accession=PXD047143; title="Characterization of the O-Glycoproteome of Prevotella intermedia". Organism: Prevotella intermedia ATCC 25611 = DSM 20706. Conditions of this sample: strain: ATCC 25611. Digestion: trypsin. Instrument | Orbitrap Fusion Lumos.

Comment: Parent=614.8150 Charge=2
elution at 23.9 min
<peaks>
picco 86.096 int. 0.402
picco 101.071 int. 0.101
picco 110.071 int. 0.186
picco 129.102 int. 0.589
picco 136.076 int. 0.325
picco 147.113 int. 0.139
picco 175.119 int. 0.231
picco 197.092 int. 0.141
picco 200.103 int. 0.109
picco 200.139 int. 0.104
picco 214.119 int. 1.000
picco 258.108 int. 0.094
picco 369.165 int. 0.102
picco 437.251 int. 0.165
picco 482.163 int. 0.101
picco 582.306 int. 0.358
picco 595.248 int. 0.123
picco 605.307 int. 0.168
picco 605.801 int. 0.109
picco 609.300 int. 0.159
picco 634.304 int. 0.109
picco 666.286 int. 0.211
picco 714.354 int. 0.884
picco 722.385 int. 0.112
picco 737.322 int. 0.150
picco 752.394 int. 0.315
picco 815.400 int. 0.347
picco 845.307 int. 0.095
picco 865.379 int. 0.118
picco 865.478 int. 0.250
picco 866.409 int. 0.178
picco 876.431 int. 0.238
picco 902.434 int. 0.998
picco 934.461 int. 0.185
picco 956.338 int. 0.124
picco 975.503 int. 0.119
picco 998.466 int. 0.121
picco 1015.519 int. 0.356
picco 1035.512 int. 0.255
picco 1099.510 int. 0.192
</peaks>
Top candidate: VNISTPNEAQR (near certain)
Molecular formula: C50H85N17O19
Share of listed intensity explained: 45%
Measured neutral mass: 1227.615 Da
Order not shown by the fragments: V1-N2, P6-Q10
Annotation:
  175.119 y1
  714.354 y6
  815.400 y7
  902.434 y8
  1015.519 y9
  214.119 b2
  197.092 b2-17
  200.103 int(AQ)
  86.096 imm. L/I
  101.071 imm. Q